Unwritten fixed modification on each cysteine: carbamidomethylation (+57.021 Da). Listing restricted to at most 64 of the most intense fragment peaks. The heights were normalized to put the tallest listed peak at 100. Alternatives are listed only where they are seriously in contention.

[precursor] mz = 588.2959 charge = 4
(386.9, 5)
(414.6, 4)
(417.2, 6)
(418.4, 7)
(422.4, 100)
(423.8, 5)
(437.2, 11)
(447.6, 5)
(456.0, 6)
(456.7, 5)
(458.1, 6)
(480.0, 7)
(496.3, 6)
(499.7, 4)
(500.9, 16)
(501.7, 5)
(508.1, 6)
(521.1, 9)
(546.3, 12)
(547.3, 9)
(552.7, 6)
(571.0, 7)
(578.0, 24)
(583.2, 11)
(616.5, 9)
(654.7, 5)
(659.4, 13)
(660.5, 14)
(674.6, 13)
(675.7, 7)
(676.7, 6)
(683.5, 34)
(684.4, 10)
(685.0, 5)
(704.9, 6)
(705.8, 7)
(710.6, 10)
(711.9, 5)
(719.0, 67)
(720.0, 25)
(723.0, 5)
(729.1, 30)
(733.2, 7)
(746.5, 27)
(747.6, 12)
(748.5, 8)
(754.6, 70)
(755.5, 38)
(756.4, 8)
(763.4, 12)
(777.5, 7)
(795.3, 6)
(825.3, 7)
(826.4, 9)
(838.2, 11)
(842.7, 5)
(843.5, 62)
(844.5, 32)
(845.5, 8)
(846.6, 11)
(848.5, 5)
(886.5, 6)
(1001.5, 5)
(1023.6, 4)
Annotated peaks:
417.2: y3
546.3: y4
659.4: y5
746.5: y6
843.5: y7
422.4: y7(2+)
660.5: b5
886.5: b7
500.9: b8(2+)
578.0: b10(2+)
437.2: b12(3+)
683.5: b13(2+)
719.0: b14(2+)
754.6: b15(2+)
846.6: b17(2+)
826.4: y7-NH3
674.6: b13-H2O(2+)
747.6: y6+i
844.5: y7+i
Potential peptides:
- KHH(+15.99)LQPENPGPGGAAPSLEQNR (less likely)
- KH(+15.99)HLQPENPGPGGAAPSLEQNR (less likely)

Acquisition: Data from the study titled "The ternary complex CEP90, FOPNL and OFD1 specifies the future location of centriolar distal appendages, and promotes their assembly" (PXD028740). The sample comes from Homo sapiens. Recorded for this sample: strain: HEK293 Flp-In T-REx; material: centrosome-nucleus complexes; extract: streptavidin pull-down (BioID). The peptides come from proteins digested with trypsin. Tandem mass spectra were obtained on Orbitrap Fusion by means of CID fragmentation. Fragments were measured at unit resolution, so match them within 0.5 m/z.